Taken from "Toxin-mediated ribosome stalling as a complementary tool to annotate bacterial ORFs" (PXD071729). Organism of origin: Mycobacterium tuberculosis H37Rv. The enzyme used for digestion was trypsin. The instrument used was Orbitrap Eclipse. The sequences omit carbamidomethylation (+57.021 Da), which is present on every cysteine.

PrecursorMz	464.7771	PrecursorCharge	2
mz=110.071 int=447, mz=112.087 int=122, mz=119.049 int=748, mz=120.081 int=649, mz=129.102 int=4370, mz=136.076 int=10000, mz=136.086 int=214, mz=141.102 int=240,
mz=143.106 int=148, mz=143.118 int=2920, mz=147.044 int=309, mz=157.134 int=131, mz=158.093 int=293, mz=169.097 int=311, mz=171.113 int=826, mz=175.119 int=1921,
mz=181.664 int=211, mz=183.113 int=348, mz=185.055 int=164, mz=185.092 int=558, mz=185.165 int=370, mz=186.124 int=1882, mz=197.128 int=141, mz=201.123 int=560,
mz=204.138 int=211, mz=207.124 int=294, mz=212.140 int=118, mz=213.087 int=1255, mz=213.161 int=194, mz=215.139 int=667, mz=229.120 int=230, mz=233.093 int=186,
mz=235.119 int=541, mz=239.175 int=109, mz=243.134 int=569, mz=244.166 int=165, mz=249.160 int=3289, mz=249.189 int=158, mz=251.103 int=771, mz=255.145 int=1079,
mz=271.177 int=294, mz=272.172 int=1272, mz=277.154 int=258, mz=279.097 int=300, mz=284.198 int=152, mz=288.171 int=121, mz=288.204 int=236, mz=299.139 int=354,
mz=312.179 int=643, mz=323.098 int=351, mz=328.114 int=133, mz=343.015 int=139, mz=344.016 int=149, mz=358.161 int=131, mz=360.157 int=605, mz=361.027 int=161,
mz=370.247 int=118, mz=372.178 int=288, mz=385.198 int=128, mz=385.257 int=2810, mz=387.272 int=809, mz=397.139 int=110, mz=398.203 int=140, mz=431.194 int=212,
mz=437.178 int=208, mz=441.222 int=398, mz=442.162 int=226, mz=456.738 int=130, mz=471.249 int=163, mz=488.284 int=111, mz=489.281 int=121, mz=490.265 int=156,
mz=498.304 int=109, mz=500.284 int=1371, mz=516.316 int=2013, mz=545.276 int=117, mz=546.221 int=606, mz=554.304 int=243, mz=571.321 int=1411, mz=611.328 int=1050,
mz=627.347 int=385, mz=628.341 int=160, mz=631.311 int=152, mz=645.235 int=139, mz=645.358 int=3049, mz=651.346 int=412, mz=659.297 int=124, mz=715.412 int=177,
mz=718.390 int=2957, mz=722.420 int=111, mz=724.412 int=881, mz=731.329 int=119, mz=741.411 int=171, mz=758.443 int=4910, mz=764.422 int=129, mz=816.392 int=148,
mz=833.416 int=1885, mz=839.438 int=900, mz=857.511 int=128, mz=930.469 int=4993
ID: AVLEEVLR
Confidence: 0.99
PTMs: none
Formula: C41H73N11O13
Monoisotopic mass: 927.5389 Da
Mass error: +0.8 ppm
Matched intensity: 24%
Bond coverage: 7 of 7
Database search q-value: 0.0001
From protein: DNA 3'-5' helicase XPB (XPB, O53873)
Taxon: Mycobacterium tuberculosis
Neutral mass: 927.540 Da
Residues the ladder does not order: none
Fragment assignments: {"175.12": "y1", "288.20": "y2", "387.27": "y3", "516.32": "y4", "645.36": "y5", "758.44": "y6", "857.51": "y7", "171.11": "b2", "284.20": "b3", "158.09": "y1-17", "271.18": "y2-17", "370.25": "y3-17", "498.30": "y4-18", "627.35": "y5-18", "741.41": "y6-17", "143.12": "a2", "358.16": "internal-EEV", "372.18": "internal-LEE", "471.25": "internal-VLEE", "112.09": "R-17 immonium"}
Likely interfering peptide: YIGKPDFADLPR, 3+, precursor 464.58. Ions: y2 272.17, b2 277.15, y3 385.26, y4 500.28, y5 571.32, y6 718.39, y7 833.42, y8 930.47